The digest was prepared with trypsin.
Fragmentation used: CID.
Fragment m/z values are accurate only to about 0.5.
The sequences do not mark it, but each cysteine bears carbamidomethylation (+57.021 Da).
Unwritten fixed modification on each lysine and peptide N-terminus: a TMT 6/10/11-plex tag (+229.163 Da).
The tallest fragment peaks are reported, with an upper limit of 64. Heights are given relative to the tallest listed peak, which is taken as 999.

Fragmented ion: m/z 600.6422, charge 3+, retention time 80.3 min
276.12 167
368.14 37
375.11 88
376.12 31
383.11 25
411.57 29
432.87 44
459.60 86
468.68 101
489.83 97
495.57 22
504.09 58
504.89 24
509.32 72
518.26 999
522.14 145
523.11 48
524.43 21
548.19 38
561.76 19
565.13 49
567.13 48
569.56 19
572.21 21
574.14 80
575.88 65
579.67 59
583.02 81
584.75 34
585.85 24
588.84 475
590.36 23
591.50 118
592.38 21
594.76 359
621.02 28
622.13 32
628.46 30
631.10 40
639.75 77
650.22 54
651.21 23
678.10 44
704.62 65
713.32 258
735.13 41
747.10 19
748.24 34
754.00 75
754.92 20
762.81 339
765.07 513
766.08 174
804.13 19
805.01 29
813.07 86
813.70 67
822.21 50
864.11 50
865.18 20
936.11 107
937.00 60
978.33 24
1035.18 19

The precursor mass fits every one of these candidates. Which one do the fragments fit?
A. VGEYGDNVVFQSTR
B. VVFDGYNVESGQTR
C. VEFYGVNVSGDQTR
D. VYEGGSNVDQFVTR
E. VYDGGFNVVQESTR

D; VYEGGSNVDQFVTR. Matching b and y ions: 4 for A, 3 for B, 3 for C, 18 for D and 1 for E.

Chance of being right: 99%
Interpreted peaks:
- y2, 276.12
- y3, 375.11
- y4, 522.14
- y5, 650.22
- y6, 765.07
- y8, 978.33
- y8^2, 489.83
- y11^2, 590.36
- b4, 678.10
- b5, 735.13
- b6, 822.21
- b7, 936.11
- b7^2, 468.68
- b8^2, 518.26
- b10^2, 639.75
- b11^2, 713.32
- b12^2, 762.81
- b13^2, 813.07
- y6-NH3, 748.24
- b7-H2O^2, 459.60
- p-H2O^3, 594.76
- y3 isotope, 376.12
- y4 isotope, 523.11
- y5 isotope, 651.21
- y6 isotope, 766.08
- b7 isotope, 937.00